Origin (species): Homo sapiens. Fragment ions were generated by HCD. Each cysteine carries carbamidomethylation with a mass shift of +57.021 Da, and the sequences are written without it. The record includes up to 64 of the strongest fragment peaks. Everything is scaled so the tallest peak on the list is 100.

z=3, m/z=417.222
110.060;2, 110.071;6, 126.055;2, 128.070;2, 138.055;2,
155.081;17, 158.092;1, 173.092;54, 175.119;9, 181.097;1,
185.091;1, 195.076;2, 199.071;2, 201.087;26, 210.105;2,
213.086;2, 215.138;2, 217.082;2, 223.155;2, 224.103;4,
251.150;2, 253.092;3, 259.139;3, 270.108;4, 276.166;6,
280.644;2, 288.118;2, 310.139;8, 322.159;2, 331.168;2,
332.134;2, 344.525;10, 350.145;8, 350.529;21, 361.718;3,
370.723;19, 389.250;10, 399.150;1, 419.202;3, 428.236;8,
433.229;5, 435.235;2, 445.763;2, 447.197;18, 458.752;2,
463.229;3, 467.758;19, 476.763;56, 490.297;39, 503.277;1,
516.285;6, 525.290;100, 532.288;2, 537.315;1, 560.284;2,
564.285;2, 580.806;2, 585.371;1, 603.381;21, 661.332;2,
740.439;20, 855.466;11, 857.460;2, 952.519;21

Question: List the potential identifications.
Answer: AEPPDHLTITR (confidence 99%)

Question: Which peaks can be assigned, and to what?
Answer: 110.07 [imm(H)], 158.09 [y1-NH3], 173.09 [a2], 175.12 [y1], 185.09 [int. PD-CO], 201.09 [b2], 213.09 [int. PD], 215.14 [int. LT], 223.16 [int. HL-CO], 251.15 [int. HL], 253.09 [int. DH], 259.14 [y2-NH3], 276.17 [y2], 310.14 [int. PPD], 350.15 [int. PDH], 350.53 [y9^3+], 361.72 [y6-H2O^2+], 370.72 [y6^2+], 389.25 [y3], 428.24 [y7^2+], 447.20 [int. PPDH], 463.23 [int. PDHL], 467.76 [y8-H2O^2+], 476.76 [y8^2+], 490.30 [y4], 516.29 [y9-H2O^2+], 525.29 [y9^2+], 560.28 [int. PPDHL], 580.81 [y10-H2O^2+], 585.37 [y5-H2O], 603.38 [y5], 661.33 [int. PPDHLT], 740.44 [y6], 855.47 [y7], 952.52 [y8]